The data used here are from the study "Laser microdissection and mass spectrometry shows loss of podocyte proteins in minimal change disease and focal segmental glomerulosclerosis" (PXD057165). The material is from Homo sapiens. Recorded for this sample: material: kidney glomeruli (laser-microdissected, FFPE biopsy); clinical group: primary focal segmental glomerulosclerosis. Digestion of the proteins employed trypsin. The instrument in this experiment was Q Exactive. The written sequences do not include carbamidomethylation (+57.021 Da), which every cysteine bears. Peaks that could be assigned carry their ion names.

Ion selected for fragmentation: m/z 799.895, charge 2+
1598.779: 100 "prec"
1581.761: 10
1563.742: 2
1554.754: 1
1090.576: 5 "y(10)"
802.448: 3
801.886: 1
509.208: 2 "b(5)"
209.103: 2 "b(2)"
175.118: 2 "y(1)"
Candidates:
  AHGQDLGTAGSCLRR: 60%
Precursor neutral mass: 1597.775 Da